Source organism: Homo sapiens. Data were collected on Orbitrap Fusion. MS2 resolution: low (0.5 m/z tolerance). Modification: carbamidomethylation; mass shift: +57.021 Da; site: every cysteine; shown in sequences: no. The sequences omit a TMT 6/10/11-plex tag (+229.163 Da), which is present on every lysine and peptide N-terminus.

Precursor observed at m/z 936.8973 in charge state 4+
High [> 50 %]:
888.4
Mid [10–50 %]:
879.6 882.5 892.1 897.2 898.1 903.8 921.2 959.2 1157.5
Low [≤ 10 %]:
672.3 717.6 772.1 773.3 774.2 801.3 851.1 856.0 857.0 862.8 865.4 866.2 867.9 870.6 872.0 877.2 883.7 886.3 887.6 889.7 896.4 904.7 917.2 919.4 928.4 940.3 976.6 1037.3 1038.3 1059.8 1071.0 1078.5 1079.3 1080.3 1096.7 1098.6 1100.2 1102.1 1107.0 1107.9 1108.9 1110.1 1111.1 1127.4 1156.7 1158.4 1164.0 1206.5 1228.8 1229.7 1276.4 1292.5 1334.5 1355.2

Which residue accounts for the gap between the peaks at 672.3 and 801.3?
The peaks are 129.0 apart, matching glutamate (E) with residue mass 129.0.

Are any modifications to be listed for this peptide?
Affirmative: oxidation on M7 and phosphorylation on S23.

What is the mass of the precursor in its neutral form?
From (m/z − 1.00728) × 4 we get 3743.560 Da.

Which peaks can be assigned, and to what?
773.3 (y6), 940.3 (y7 +S(ph)), 1037.3 (y8 +P), 672.3 (b4), 801.3 (b5 +E), 1206.5 (b8 +EM(ox)E), 903.8 (b21(3+)), 1107.9 (y19-98(2+)), 1038.3 (y8+i)

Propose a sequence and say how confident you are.
ALEEEEM(ox)EQVGQAEHLEEEHDPS(ph)PEEQDR
How sure: almost certain, 99%
Not ruled out: n/a

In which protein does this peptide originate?
Golgi integral membrane protein 4 (GOLIM4, O00461), residues 342 to 370.

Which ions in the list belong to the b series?
b4, b5, b8 and b21.